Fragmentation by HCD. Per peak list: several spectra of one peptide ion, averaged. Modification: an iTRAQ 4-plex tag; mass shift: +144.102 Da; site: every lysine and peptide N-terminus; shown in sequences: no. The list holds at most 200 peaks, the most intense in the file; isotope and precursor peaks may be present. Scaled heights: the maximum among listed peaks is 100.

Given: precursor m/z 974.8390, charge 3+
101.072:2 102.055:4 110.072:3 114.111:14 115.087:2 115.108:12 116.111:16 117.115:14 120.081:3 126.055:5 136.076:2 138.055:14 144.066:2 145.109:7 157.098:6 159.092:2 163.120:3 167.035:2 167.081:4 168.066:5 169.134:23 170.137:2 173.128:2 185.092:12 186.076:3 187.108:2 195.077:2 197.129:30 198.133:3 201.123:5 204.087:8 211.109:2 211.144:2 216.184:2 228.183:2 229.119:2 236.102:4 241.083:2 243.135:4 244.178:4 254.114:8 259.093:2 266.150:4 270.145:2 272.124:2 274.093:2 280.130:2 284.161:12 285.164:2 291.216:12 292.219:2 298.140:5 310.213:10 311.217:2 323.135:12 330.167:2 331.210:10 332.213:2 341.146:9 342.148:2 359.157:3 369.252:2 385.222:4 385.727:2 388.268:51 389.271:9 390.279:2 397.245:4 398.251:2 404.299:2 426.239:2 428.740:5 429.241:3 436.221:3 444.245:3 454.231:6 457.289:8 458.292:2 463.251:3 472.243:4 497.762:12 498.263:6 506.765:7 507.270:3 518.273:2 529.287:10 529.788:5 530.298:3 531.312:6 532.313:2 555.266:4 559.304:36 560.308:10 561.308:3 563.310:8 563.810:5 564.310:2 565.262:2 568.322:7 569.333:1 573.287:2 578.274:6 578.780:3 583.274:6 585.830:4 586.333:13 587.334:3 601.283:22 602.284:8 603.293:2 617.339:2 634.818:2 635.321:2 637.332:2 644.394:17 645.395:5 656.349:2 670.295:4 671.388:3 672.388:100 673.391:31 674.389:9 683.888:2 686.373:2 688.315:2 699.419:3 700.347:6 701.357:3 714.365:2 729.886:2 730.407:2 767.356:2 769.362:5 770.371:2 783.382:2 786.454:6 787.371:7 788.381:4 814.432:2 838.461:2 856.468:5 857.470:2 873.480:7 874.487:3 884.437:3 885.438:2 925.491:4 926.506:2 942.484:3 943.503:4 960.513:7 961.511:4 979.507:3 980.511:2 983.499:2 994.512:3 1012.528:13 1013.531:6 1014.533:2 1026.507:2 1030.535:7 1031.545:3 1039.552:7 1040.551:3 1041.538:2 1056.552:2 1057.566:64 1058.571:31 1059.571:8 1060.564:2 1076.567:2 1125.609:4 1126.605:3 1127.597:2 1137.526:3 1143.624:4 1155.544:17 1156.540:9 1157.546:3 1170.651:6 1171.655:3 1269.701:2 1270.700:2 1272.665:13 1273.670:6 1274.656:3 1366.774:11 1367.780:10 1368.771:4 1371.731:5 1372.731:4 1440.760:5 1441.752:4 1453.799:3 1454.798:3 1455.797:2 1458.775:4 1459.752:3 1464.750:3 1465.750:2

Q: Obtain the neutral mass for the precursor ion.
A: 2921.495 Da, obtained as 3 × (m/z − 1.00728).

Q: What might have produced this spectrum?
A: VSPMLPSSSLEVSPVLPSSSLES[+79.9663]PK 0.99

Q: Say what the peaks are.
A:
ion	m/z
E immonium	102.055
tag reporter	114.111
tag reporter	115.108
tag reporter	116.111
tag reporter	117.115
cleaved tag	145.109
internal-SP-CO	157.098
internal-SP-H2O	167.081
internal-PV-CO	169.134
internal-PV-CO iso1	170.137
internal-SL-CO	173.128
internal-SP	185.092
internal-VS	187.108
internal-PV	197.129
internal-PV iso1	198.133
internal-SL	201.123
internal-EV-H2O	211.109
internal-LP	211.144
a1+	216.184
internal-EV	229.119
internal-LE	243.135
b1+	244.178
internal-PSS-H2O	254.114
internal-VSP-H2O	266.150
internal-PSS	272.124
internal-VSP	284.161
internal-VSP iso1	285.164
y1+	291.216
y1+ iso1	292.219
internal-PVL	310.213
internal-PVL iso1	311.217
internal-SLE	330.167
b2+	331.210
b2+ iso1	332.213
internal-PSSS	359.157
y2+	388.268
y2+ iso1	389.271
y2+ iso2	390.279
internal-SPVL	397.245
internal-SPVL iso1	398.251
internal-SLEV	429.241
y3-H3PO4+	457.289
y3-H3PO4+ iso1	458.292
internal-PSSSL	472.243
y9-H3PO4++	529.287
y9-H3PO4++ iso1	529.788
y9-H3PO4++ iso2	530.298
a4+	531.312
a4+ iso1	532.313
y3+	555.266
b4+	559.304
b4+ iso1	560.308
b4+ iso2	561.308
y9++	578.274
y9++ iso1	578.780
y10-H3PO4++	585.830
y4-H3PO4+	586.333
y4-H3PO4+ iso1	587.334
internal-PSSSLE	601.283
internal-PSSSLE iso1	602.284
internal-PSSSLE iso2	603.293
y10++	634.818
y10++ iso1	635.321
a5+	644.394
a5+ iso1	645.395
b5+	672.388
b5+ iso1	673.391
b5+ iso2	674.389
y12-H3PO4++	683.888
y5-H3PO4+	699.419
y6-H3PO4+	786.454
b7-H2O+	838.461
b7+	856.468
b7+ iso1	857.470
y7-H3PO4+	873.480
y7-H3PO4+ iso1	874.487
b8-H2O+	925.491
b8-H2O+ iso1	926.506
b8+	943.503
y8-H3PO4+	960.513
y8-H3PO4+ iso1	961.511
b9-H2O+	1012.528
b9-H2O+ iso1	1013.531
b9-H2O+ iso2	1014.533
b9+	1030.535
b9+ iso1	1031.545
y9-H3PO4+	1057.566
y9-H3PO4+ iso1	1058.571
y9-H3PO4+ iso2	1059.571
y9-H3PO4+ iso3	1060.564
b10-H2O+	1125.609
b10-H2O+ iso1	1126.605
b10-H2O+ iso2	1127.597
y9-H2O+	1137.526
b10+	1143.624
y9+	1155.544
y9+ iso1	1156.540
y9+ iso2	1157.546
y10-H3PO4+	1170.651
y10-H3PO4+ iso1	1171.655
b11+	1272.665
b11+ iso1	1273.670
b11+ iso2	1274.656
y12-H3PO4+	1366.774
y12-H3PO4+ iso1	1367.780
y12-H3PO4+ iso2	1368.771
b12+	1371.731
b12+ iso1	1372.731
b13-H2O+	1440.760
b13-H2O+ iso1	1441.752
y13-H3PO4+	1453.799
y13-H3PO4+ iso1	1454.798
y13-H3PO4+ iso2	1455.797
b13+	1458.775
y12+	1464.750
y12+ iso1	1465.750

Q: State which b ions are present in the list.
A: b1, b2, b4, b5, b7, b8, b9, b10, b11, b12 and b13.

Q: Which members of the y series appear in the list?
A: y1, y2, y3, y9, y10 and y12.